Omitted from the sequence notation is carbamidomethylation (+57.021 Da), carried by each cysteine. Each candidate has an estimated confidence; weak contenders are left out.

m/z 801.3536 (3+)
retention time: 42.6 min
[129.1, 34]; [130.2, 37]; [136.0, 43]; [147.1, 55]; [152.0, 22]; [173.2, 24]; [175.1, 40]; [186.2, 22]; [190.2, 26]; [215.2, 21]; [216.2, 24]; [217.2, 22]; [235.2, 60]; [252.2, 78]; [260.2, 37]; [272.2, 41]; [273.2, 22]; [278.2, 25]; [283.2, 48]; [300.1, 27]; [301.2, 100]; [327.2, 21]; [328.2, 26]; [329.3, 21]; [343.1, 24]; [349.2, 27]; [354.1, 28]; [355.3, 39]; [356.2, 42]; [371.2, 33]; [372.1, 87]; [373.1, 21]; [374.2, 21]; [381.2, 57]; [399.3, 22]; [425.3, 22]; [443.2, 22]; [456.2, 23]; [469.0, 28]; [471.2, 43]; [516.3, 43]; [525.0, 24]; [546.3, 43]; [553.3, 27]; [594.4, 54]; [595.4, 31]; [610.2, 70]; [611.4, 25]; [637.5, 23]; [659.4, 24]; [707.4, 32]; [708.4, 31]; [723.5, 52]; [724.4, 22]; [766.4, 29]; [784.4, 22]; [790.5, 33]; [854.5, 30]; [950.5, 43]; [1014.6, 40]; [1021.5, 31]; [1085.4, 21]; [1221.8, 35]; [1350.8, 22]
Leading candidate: N(+0.98)GQAVGTNTIGSSEACMLGGM(+15.99)AMK
How sure: good, 95%
Other candidates: N(+0.98)GQAVGTNTIGSSEACM(+15.99)LGGMAMK (speculative, 5%)
Localization is not certain.
Mods: deamidation on N1 and oxidation on M21; Monoisotopic mass: 2401.0382 Da; Bond coverage: 11 of 23
Labelled peaks for the leading candidate:
301.2: b3
372.1: b4
610.2: y6
147.1: y1
723.5: y7 or y14(2+)
283.2: b3-H2O
471.2: b5
1014.6: y9 or b11
175.1: y3(2+)
260.2: y2-H2O
129.1: y1-H2O
854.5: y8
354.1: b4-H2O
349.2: y3
553.3: y5
611.4: y6 isotope
278.2: y2
173.2: b2
659.4: b14(2+)
443.2: a5
1085.4: y10
373.1: b4 isotope

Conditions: The sample derives from Escherichia coli. The sample: material: cell pellet; medium: Mueller-Hinton II broth; time: overnight culture. enzyme=trypsin. The measurements used Orbitrap Fusion Lumos as the mass spectrometer and HCD for fragmentation. Low-resolution MS/MS; allow 0.5 m/z on fragment masses.